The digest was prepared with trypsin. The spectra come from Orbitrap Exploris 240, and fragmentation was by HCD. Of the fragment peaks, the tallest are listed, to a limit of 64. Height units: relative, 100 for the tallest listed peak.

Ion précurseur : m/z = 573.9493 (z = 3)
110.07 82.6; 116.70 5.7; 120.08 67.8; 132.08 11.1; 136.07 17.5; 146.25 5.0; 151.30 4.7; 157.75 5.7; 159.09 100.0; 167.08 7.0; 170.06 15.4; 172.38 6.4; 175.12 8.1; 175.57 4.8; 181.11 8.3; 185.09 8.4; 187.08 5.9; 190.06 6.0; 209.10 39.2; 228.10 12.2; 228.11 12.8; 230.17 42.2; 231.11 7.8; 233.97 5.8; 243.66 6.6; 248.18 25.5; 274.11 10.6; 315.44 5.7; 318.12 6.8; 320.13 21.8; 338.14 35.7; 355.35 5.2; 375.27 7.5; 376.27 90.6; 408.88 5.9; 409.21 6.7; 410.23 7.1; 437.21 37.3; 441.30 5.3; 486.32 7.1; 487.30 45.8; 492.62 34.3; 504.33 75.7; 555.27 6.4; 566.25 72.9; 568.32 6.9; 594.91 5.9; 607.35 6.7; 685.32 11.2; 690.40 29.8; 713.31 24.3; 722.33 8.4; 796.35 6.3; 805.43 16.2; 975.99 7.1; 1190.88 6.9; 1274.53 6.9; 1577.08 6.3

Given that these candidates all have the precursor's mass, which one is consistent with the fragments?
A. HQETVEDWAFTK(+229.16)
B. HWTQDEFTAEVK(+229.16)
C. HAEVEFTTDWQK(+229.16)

Candidate C: HAEVEFTTDWQK(+229.16). The b and y ion matches total 1 for A, 1 for B and 9 for C.

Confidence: 0.99
Peak labels: 110.07 = imm. H, 120.08 = imm. F, 159.09 = imm. W, 181.11 = a(2), 209.10 = b(2), 230.17 = cleaved tag, 318.12 = int(TTD), 320.13 = b(3)-H2O, 338.14 = b(3), 376.27 = y(1), 409.21 = a(4), 437.21 = b(4), 486.32 = y(2)-H2O, 487.30 = y(2)-NH3, 504.33 = y(2), 566.25 = b(5), 685.32 = a(6), 690.40 = y(3), 713.31 = b(6), 796.35 = b(7)-H2O, 805.43 = y(4)